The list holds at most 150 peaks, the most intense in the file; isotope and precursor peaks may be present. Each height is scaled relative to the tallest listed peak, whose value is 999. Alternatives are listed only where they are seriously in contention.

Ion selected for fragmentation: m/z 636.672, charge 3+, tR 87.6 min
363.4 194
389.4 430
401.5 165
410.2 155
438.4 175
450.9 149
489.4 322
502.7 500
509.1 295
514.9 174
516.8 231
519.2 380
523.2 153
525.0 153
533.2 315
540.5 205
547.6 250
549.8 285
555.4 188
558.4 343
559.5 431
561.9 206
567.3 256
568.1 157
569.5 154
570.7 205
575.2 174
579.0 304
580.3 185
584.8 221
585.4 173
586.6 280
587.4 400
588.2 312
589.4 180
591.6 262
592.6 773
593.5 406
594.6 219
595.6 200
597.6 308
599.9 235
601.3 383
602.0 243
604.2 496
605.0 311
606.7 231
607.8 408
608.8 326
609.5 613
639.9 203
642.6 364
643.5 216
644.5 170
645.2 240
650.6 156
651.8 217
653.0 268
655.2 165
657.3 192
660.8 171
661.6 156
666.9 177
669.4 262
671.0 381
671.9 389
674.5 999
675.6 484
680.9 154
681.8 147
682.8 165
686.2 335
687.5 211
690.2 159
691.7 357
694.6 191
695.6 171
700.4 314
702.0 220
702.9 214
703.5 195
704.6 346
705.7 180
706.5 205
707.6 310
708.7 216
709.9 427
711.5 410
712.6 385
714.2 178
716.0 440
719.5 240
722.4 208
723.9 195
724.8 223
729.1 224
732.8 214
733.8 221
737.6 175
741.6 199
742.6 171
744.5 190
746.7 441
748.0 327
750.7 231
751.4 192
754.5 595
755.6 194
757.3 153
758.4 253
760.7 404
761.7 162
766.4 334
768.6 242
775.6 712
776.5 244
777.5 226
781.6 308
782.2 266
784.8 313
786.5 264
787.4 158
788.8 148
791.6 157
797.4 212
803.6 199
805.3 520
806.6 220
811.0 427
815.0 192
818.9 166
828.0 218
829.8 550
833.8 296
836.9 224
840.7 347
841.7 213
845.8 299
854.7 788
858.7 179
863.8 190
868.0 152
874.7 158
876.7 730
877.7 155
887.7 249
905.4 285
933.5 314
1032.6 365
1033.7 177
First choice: VTADDKGVFVTTDGLTLR
Assignment confidence: confident
Also possible: none
Modified residues: none
Molecular formula: C83H138N22O29
Calculated mass: 1907.0000 Da
Explained intensity: 17%
Precursor neutral mass: 1906.994 Da
Marked peaks: y3 = 389.4; y5 = 559.5; y6 = 674.5; y7 = 775.6; y8 = 876.7; y16^2 = 854.7; b7 = 687.5; b8 = 786.5; b9 = 933.5; b10 = 1032.6; b15^2 = 760.7; b16^2 = 811.0; b7-H2O = 669.4; y7 M+1 = 776.5; b8 M+1 = 787.4; y8 M+1 = 877.7; b10 M+1 = 1033.7

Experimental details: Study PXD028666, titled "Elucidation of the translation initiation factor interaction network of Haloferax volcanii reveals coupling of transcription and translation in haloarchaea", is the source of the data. Sample: Haloferax volcanii. The study maps the protein-protein interaction network of archaeal translation initiation factors and RNA polymerase subunits in Haloferax volcanii. N-terminally His6-tagged baits were overproduced in deletion or wild-type strains, affinity isolated under high salt, and co-isolated proteins identified by LC-MS/MS, with DHFR-overproducing and empty-vector strains as negative controls, in three biological replicates. Experimental condition: material: cytoplasmic extract, nickel affinity eluate; extract: His6-tag co-affinity isolation, tryptic digest. Proteins were digested with trypsin. How were the spectra acquired? On LTQ Orbitrap Velos, using CID. Fragments were measured at unit resolution, so match them within 0.5 m/z.